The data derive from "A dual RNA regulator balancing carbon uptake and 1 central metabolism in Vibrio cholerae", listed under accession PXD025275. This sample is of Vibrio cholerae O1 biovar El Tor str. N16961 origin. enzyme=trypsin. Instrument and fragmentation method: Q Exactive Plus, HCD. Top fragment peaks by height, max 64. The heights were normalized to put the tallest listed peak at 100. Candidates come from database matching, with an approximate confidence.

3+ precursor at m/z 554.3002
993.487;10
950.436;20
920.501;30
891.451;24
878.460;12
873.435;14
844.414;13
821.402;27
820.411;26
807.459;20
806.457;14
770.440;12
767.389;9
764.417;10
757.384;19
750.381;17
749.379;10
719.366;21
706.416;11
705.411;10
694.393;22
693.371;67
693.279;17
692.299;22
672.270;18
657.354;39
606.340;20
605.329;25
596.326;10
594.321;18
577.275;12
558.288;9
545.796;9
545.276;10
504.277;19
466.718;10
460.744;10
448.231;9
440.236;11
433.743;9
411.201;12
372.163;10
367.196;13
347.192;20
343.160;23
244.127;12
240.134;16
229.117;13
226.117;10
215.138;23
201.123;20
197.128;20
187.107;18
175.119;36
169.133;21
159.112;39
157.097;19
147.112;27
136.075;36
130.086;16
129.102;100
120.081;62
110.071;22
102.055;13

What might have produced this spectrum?
NKIDSVIATNTTLDR
Confidence in the match: very high, 99%
Other contenders: nothing close

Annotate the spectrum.
175.119 y1 | 504.277 y4 | 605.329 y5 | 719.366 y6 | 820.411 y7 | 891.451 y8 | 558.288 b5 | 657.354 b6 | 770.440 b7 | 244.127 y4-NH3++ | 873.435 y8-H2O | 226.117 b2-NH3

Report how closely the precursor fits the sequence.
The calculated m/z equals 554.3003; accordingly, the error equals -0.2 ppm.